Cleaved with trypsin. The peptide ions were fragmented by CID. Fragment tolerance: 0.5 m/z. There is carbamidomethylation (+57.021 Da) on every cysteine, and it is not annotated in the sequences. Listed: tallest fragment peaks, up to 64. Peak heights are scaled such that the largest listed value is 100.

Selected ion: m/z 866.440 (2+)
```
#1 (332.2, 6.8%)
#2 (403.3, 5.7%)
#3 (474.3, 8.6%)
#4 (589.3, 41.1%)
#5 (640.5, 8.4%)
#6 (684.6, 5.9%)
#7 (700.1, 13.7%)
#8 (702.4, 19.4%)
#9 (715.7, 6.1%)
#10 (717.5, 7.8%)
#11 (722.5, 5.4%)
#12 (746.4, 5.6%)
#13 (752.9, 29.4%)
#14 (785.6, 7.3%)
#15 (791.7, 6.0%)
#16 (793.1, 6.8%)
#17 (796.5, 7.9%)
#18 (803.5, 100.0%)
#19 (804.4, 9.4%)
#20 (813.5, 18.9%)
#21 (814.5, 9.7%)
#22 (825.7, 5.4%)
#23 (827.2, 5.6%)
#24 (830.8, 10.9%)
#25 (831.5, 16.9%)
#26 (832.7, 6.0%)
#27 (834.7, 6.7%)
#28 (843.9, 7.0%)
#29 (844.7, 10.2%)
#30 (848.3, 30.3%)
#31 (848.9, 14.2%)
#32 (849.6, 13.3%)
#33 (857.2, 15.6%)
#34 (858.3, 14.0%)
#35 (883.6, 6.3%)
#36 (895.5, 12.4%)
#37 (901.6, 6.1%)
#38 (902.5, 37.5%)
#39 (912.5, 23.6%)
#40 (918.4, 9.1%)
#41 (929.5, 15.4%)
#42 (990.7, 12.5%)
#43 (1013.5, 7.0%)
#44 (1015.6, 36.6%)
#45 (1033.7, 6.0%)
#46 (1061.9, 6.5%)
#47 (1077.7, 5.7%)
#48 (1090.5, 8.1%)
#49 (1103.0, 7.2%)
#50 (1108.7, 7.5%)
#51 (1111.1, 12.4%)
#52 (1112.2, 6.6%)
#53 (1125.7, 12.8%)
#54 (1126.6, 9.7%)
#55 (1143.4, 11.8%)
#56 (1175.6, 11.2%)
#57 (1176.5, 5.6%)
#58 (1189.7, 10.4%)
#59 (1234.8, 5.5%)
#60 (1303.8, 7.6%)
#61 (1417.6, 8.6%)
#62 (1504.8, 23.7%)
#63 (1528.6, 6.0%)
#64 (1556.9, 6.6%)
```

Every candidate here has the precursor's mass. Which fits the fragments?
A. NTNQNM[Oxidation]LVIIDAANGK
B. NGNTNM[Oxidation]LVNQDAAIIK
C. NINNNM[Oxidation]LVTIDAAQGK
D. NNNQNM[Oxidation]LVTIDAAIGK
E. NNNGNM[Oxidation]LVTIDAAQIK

Choose C, NINNNM[Oxidation]LVTIDAAQGK.

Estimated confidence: very strong, 99%
What each peak is:
ion	m/z
y8+	803.5
y6+	589.3
y9+	902.5
y10+	1015.6
y14++	752.9
y14+	1504.8
b8-NH3+	912.5
y7+	702.4
b7-NH3+	813.5
b8+	929.5
b10-H2O+	1125.7
b7-NH3+ 13C	814.5
y8+ 13C	804.4
y5+	474.3
b6+	717.5
b9-NH3+	1013.5
y3+	332.2
b14+	1528.6
y4+	403.3